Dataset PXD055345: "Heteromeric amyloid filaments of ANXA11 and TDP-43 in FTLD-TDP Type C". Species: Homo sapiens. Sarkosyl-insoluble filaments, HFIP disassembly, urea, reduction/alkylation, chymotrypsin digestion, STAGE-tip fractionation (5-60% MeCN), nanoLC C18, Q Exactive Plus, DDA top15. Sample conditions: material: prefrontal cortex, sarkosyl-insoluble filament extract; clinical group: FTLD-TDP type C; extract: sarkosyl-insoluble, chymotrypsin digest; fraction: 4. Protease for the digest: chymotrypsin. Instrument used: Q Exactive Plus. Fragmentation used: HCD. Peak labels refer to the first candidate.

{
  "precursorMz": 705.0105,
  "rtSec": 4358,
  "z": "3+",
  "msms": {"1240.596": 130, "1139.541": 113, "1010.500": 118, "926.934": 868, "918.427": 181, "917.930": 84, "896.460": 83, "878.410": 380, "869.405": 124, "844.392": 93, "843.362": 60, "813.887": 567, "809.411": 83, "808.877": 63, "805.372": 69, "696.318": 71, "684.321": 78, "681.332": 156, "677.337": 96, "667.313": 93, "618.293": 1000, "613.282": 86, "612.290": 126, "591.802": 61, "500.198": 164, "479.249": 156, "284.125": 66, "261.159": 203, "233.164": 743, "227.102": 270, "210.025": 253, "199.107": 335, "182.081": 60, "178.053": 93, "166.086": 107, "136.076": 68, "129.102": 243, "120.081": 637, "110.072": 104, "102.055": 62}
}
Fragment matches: y17^3 618.29 | y17^2 926.93 | a2 233.16 | imm F 120.08 | y15^2 813.89 | y16^2 878.41 | int(PE-CO) 199.11 | int(PE) 227.10 | b2 261.16 | y17-NH3^2 918.43 | int(PEGTD) 500.20 | y6 681.33 | y11 1240.60 | y11-NH3^2 612.29 | y16-H2O^2 869.41 | y9 1010.50 | y10 1139.54 | y1 166.09 | y12^2 677.34 | y18^3 667.31 | int(PEGTDL) 613.28 | y17-H2O^2 917.93 | y8 896.46 | y15-NH3^2 805.37 | int(PEG) 284.13 | imm E 102.06
Suggested sequence: IFPEGTDLTENSKSRSNAF (99%)
Elemental formula: C91H141N25O33
Calculated mass: 2112.0124 Da
Precursor error: -1.3 ppm
Explained intensity: 82%
From protein: Lysocardiolipin acyltransferase 1 (LCLAT1, Q6UWP7)
Protein's organism: Homo sapiens
Precursor neutral mass: 2112.010 Da
Residues the ladder does not order: G5-D7, S12-K13, S14-A18